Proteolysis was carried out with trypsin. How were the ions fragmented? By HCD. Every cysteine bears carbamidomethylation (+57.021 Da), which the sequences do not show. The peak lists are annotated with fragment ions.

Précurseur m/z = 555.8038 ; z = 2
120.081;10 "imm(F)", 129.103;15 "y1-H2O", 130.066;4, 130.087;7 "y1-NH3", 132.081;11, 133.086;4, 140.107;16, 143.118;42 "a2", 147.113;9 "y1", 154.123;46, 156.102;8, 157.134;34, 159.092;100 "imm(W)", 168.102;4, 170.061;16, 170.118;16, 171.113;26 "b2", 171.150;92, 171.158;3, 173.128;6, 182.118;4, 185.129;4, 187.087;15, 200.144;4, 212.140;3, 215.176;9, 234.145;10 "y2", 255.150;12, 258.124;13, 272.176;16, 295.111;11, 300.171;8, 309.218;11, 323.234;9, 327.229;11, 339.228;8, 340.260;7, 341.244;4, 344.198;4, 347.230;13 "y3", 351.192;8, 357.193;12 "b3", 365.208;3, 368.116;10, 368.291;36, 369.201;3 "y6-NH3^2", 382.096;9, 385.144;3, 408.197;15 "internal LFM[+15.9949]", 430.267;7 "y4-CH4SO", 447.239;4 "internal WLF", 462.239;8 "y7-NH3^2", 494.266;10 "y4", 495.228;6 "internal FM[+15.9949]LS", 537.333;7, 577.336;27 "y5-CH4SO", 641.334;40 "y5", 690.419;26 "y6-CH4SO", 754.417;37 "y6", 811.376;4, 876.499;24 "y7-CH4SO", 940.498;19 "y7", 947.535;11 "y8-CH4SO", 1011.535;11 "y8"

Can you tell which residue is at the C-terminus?
The residue is lysine (K).

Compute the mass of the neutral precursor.
In daltons, 1109.593, from (m/z − 1.00728) × 2.

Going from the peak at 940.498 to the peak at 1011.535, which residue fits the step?
The gap amounts to 71.037; the matching residue is alanine (A) at residue mass 71.037.

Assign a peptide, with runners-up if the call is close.
VAWLFM[+15.9949]LSK
Chance of being right: 0.99

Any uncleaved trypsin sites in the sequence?
Missed sites: 0.